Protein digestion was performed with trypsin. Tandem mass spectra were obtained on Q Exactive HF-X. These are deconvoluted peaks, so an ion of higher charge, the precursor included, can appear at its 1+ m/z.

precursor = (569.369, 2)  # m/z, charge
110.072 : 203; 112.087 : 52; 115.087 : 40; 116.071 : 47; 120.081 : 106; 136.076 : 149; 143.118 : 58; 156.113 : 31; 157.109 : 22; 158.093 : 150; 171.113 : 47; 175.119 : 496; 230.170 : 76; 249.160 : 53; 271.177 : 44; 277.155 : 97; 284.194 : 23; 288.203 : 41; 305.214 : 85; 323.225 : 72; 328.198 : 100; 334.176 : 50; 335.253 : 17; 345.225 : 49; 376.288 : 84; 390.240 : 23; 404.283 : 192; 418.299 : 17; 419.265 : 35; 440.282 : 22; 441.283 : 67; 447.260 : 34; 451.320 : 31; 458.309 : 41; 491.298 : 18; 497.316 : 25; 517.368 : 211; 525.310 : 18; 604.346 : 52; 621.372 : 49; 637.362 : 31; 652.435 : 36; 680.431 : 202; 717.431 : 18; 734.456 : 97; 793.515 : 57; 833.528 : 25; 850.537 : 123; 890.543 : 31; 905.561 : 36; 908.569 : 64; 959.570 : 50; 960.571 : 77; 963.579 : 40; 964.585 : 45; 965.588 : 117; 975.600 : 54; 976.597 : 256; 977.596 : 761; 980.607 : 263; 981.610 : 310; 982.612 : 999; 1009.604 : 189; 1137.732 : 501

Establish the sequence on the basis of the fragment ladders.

The precursor, m/z 569.369 with charge state 2+, has neutral mass 1136.723 Da.

From a start of water plus a proton (19.018), the y ions read from the C-terminal end:
y1 175.119: +156.101 = R
y2 288.203: +113.084 = L/I
y3 345.225: +57.022 = G
y4 458.309: +113.084 = L/I
y5 621.372: +163.063 = Y
y6 734.456: +113.084 = L/I
Intact peptide (MH+) less the final y ion: 403.27 = V with the terminal +304.21

b ladder, read from the N-terminal end, beginning with a proton (1.007):
b1 404.283: +403.276 = V with the terminal +304.21
b2 517.368: +113.085 = L/I
b3 680.431: +163.063 = Y
b4 793.515: +113.084 = L/I
b5 850.537: +57.022 = G
Going from the last b ion to the whole peptide (MH+ minus water): 269.18 = a gap that could be L/I + R

So the match is (+304.21)-VIYLGLR, and its mass works out to 1136.724 Da. Caveat: nothing in these steps tells L from I.

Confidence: almost certain, 99%
Peak annotations:
ion	m/z
R-NH3 immonium	112.087
Y immonium	136.076
y1-H2O	157.109
y1-NH3	158.093
y1	175.119
y2-NH3	271.177
y2	288.203
intact tag	305.214
y3-NH3	328.198
internal-YLG	334.176
y3	345.225
a1	376.288
internal-IYL	390.240
b1	404.283
y4-NH3	441.283
internal-IYLG	447.260
y4	458.309
b2	517.368
y5-NH3	604.346
y5	621.372
a3	652.435
b3	680.431
y6-NH3	717.431
y6	734.456
b4	793.515
b5	850.537
prec	1137.732